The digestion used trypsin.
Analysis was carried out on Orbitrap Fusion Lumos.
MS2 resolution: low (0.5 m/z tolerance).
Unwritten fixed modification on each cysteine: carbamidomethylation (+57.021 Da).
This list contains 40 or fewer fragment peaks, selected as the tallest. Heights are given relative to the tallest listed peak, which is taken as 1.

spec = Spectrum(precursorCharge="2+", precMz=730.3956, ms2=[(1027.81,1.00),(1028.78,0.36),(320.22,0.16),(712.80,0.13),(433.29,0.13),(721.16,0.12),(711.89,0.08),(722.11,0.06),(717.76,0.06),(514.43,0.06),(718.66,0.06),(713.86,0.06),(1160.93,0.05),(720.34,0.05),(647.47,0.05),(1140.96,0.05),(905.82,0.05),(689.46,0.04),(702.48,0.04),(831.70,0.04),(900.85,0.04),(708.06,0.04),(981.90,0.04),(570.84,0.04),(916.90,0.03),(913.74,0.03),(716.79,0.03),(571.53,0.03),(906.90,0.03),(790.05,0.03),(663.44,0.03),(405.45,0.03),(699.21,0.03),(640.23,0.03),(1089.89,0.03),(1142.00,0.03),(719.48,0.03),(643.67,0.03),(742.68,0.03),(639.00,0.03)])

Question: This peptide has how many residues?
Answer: It contains 15 residues.

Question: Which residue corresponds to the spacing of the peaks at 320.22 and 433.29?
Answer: Measured gap 113.07 versus residue mass 113.08: a match to leucine or isoleucine (L/I).

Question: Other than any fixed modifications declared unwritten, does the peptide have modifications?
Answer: No.

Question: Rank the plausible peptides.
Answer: DGFIPVIASVAADGK (very strong)

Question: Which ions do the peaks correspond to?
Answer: 320.22 (b3); 405.45 (a4); 433.29 (b4); 647.47 (y7); 721.16 (parent-H2O^2); 742.68 (b7); 831.70 (y9); 900.85 (b9); 913.74 (y10-NH3); 981.90 (b10-H2O); 1027.81 (y11); 1028.78 (y11 isotope); 1140.96 (y12)

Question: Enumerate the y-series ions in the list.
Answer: y7, y9, y11 and y12.

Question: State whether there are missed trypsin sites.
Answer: Missed sites: 0.